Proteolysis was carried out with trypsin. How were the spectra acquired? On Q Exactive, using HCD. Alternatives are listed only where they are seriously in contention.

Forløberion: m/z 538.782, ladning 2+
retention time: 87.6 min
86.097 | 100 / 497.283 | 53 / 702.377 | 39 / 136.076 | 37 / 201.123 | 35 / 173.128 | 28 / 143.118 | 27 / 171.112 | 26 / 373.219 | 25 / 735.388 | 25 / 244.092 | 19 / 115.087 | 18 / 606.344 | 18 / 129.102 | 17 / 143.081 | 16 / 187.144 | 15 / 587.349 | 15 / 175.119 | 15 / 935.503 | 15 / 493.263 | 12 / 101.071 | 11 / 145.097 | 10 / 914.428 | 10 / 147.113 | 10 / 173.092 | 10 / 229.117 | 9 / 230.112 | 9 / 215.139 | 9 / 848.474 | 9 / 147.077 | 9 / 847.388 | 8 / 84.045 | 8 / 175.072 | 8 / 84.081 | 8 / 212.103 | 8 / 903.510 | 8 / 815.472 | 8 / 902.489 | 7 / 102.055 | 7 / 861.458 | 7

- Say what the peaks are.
  175.12: y1+ +R
373.22: y3+ +PT
587.35: y5+ +TI
702.38: y6+ +D
815.47: y7+ +I
902.49: y8+ +S
175.07: b2+ +SS
244.09: b3-H2O+
147.08: a2+
86.10: imm L/I

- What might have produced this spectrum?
  SSSIDTIPTR, 0.99

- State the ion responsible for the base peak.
  Peak at m/z 86.097, assigned imm L/I: the immonium ion of leucine or isoleucine.

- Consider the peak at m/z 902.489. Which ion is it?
  That's y8+ at m/z 902.489, in other words the last 8 residues (SIDTIPTR), charge 1+.

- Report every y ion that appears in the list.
  y1, y3, y5, y6, y7 and y8.